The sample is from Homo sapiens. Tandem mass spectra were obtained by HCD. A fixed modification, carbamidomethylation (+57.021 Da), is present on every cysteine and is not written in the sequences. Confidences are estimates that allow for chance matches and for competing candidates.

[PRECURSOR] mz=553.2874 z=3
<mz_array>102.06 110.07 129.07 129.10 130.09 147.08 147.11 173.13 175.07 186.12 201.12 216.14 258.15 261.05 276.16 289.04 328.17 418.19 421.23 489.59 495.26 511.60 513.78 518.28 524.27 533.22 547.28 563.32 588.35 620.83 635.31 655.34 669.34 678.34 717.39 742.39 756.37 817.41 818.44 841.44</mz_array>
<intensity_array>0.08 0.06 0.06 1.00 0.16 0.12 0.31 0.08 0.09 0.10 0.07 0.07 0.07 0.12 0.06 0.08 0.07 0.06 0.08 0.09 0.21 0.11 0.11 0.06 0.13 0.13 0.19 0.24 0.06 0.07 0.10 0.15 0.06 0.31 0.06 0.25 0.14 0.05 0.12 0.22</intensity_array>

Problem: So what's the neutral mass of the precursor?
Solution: With 1.00728 as the proton mass, (m/z − 1.00728) × 3 = 1656.840 Da.

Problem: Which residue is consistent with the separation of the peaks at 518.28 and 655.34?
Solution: Taking the difference yields 137.06, in agreement with histidine (H), residue mass 137.06.

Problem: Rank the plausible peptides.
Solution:
- SSKDDVGKSVHELEK | very strong

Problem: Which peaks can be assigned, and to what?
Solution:
102.06	immonium E
110.07	immonium H
129.10	y1-H2O
130.09	y1-NH3
147.08	a2
147.11	y1
175.07	b2
186.12	internal-GK
216.14	internal-SK
258.15	y2-H2O
276.16	y2
328.17	y5^2+
418.19	b4
421.23	y7^2+
495.26	y13^3+
513.78	y9^2+
518.28	y4
533.22	b5
547.28	prec-H2O^3+
563.32	y10^2+
620.83	y11^2+
635.31	b12^2+
655.34	y5
669.34	y12-H2O^2+
678.34	y12^2+
742.39	y13^2+
756.37	b14^2+
817.41	b8
841.44	y7